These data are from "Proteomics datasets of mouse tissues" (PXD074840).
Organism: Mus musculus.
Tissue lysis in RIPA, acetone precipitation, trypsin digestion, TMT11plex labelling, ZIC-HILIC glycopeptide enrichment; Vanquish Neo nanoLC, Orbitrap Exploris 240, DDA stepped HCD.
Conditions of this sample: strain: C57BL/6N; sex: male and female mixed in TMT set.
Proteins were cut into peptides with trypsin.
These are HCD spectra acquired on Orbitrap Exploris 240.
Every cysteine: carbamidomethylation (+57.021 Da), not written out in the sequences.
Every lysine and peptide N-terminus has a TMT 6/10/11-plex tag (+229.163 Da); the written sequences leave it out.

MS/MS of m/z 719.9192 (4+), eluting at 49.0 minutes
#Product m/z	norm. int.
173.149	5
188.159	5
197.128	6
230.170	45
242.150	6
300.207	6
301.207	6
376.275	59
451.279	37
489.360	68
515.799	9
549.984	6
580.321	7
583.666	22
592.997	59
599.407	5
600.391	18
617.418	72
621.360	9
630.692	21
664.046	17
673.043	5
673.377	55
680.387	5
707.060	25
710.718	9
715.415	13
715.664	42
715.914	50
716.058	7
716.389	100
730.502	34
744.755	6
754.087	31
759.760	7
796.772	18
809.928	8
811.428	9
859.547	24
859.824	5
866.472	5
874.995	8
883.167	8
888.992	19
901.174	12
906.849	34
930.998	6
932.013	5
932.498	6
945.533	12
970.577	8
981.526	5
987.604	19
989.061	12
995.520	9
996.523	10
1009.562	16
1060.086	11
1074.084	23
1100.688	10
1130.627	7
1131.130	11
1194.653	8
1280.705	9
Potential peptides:
1) AQKDEEKMEIQEIQLK 0.99
PTMs: only the fixed ones | Precursor mass error: -0.8 ppm | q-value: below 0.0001 | Protein's organism: Mus musculus | Observed mass: 2875.648 Da | Order not fixed by the main ion series: Q2-D4, K7-M8
Peak annotations: whole tag 230.170, IQ internal 242.150, b1 301.207, y1 376.275, b4²⁺ 451.279, y2 489.360, b5²⁺ 515.799, b8³⁺ 549.984, b6²⁺ 580.321, b9³⁺ 592.997, y3-H2O 599.407, y3-NH3 600.391, y3 617.418, b10³⁺ 630.692, b11³⁺ 673.377, prec-H2O⁴⁺ 715.415, prec-NH3⁴⁺ 715.664, prec-NH3⁴⁺ M+1 715.914, b12³⁺ 716.389, y4 730.502, b13³⁺ 754.087, b14³⁺ 796.772, y5 859.547, b9²⁺ 888.992, b10²⁺ 945.533, y6-NH3 970.577, y6 987.604, b11²⁺ 1009.562, b12²⁺ 1074.084, y7 1100.688, b13²⁺ 1130.627, b13²⁺ M+1 1131.130, b14²⁺ 1194.653